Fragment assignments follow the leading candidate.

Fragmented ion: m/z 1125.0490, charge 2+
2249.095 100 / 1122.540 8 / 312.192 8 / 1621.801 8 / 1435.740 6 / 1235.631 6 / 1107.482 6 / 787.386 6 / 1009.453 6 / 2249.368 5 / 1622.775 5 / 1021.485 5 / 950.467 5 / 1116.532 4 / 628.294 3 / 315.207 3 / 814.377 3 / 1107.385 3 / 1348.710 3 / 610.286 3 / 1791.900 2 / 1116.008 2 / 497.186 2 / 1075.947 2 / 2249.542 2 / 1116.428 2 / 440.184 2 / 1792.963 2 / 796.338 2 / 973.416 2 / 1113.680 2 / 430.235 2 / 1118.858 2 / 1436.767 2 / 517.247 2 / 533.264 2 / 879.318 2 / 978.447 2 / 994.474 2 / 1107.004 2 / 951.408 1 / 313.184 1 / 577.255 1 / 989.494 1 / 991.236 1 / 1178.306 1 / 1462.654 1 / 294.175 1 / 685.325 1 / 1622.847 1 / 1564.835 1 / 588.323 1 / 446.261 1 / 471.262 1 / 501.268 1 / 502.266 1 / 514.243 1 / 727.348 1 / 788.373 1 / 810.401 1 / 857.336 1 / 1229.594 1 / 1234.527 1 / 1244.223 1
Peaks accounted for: y3 +PAK at 315.207 | y4 +D at 430.235 | y5 +A at 501.268 | y8 +AQS at 787.386 | y9 +Y at 950.467 | y10 +A at 1021.485 | y11 +T at 1122.540 | y12 +I at 1235.631 | y13 +I at 1348.710 | y14 +S at 1435.740 | y16 +GE at 1621.801 | y18 +GI at 1791.900 | y20(2+) +GE at 989.494 | b7 at 628.294 | b8 +G at 685.325 | b5-H2O at 440.184 | b7-H2O at 610.286 | b9-H2O at 796.338 | precursor-NH3(2+) at 1116.532 | precursor at 2249.095
Proposed peptides:
- EAAGEGIGESIITAYAQSADPAK, confident
Calculated mass: 2248.0859 Da; Measured neutral mass: 2248.083 Da

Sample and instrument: Sample conditions: organism: Physcomitrella patens. Proteolysis: trypsin. Instrument used: TripleTOF 5600.